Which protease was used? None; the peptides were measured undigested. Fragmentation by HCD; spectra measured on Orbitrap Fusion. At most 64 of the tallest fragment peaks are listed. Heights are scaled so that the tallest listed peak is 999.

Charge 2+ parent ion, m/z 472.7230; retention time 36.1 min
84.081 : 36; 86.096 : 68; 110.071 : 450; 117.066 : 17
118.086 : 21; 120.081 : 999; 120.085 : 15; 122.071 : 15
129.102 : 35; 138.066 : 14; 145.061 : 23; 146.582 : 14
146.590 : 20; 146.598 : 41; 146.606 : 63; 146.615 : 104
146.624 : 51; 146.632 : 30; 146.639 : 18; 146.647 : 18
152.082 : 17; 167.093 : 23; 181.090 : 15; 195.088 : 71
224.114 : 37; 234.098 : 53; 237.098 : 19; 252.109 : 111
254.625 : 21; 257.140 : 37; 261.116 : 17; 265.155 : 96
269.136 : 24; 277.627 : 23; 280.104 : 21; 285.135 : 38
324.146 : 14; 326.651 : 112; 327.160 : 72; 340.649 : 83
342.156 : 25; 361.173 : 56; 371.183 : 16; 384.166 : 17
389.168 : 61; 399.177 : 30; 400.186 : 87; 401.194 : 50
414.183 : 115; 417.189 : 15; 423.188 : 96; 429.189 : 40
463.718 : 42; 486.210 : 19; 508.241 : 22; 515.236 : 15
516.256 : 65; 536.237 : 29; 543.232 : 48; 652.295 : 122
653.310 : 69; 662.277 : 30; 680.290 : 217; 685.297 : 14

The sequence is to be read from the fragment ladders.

Given a precursor m/z of 472.7230 and a charge of 2+, the neutral mass equals 943.431 Da.

Reading the y ions from the C-terminus, with water plus a proton (19.018) as the start:
y1 118.086: +99.068 = V
y2 265.155: +147.069 = F
y(n) 516.256: +251.101 = maybe H + N; order not shown
y(n) 653.310: +137.054 = H
Interval from the last y ion to the full peptide (MH+): 291.13 = maybe Q + Y; order not shown

For the b series, read from the N-terminus and start from a proton (1.007):
b2 145.061: +144.054 = maybe G + S; order not shown
b4 429.189: +284.128 = maybe F + H; order not shown
b5 486.210: +57.021 = G
b6 543.232: +57.022 = G
b7 680.290: +137.058 = H
From the end of the b ladder to the whole peptide (MH+, less water): 246.14 = maybe F + V; order not shown

The complement of y 653.310 lies 147.08 from b 145.061: F

So far the sequence reads [gap 144.054]FHGGHFV, with masses in place of the unread parts.

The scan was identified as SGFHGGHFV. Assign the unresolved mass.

144.054: SG, 144.053 by calculation
The whole peptide comes to 943.430 Da, against 943.431 measured.

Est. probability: 99%
Identified fragments: 110.07 H immonium | 117.07 a2 | 118.09 y1 | 120.08 F immonium | 145.06 b2 | 167.09 HG-28 internal | 195.09 HG internal | 252.11 HGG internal | 257.14 FH-28 internal | 265.16 y2 | 285.14 FH internal | 327.16 y6(2+) | 340.65 b7(2+) | 342.16 GFH internal | 389.17 HGGH internal | 399.18 GFHG internal | 401.19 a4 | 414.18 b8(2+) | 429.19 b4 | 463.72 parent-18(2+) | 486.21 b5 | 515.24 a6 | 516.26 y5 | 543.23 b6 | 652.30 a7 | 653.31 y6 | 662.28 b7-18 | 680.29 b7